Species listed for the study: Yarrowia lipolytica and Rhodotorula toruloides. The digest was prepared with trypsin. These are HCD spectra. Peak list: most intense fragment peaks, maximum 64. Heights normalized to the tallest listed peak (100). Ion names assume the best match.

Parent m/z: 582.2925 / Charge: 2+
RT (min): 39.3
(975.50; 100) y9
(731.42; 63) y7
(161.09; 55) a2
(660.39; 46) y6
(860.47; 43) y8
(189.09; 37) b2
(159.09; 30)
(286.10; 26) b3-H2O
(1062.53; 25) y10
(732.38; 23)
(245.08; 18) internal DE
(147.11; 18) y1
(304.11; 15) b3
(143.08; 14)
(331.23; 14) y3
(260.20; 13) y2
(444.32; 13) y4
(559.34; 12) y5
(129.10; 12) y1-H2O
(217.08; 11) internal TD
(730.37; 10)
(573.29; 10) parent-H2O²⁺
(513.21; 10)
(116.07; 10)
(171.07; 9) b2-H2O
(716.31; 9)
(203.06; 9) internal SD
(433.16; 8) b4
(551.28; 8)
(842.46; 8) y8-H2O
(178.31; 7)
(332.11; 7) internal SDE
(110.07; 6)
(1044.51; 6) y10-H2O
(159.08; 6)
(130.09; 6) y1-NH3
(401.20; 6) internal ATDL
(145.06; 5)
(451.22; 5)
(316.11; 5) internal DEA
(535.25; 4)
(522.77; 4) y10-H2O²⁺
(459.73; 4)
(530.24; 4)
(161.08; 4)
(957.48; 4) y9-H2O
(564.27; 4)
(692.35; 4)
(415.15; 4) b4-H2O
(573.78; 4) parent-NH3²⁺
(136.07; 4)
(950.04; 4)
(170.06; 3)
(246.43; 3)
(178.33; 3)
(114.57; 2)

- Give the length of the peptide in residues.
  It has 11 residues.

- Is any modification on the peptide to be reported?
  None to report.

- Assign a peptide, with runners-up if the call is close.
  TSDEATDLALK, 0.99

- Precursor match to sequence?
  The computed m/z is 582.2932; the error is therefore -1.1 ppm.